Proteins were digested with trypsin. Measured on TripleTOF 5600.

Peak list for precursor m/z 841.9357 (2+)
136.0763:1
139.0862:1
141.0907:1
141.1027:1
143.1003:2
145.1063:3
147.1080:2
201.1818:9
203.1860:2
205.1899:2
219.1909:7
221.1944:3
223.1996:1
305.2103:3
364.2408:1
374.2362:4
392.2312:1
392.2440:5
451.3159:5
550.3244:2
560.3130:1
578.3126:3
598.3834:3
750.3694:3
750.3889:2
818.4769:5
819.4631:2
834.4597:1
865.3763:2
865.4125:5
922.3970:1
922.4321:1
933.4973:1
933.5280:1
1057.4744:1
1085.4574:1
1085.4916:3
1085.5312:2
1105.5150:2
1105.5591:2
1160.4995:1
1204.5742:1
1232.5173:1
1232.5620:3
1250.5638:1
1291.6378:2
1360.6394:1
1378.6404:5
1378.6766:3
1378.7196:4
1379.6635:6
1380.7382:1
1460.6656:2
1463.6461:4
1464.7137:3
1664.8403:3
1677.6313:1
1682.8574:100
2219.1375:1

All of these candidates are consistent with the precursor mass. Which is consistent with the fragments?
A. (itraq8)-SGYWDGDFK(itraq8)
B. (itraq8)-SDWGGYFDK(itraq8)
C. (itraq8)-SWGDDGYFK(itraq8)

The peptide is (itraq8)-SWGDDGYFK(itraq8) (C). How many b and y ions does each candidate match? 6 for A, 6 for B and 13 for C.

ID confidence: 0.99
Identified fragments: 451.3159 (y1); 598.3834 (y2); 818.4769 (y4); 933.4973 (y5); 1105.5591 (y7); 1291.6378 (y8); 392.2440 (b1); 578.3126 (b2); 750.3694 (b4); 865.4125 (b5); 922.4321 (b6); 1085.4916 (b7); 1232.5620 (b8); 560.3130 (b2-H2O); 550.3244 (a2); 136.0763 (Y immonium)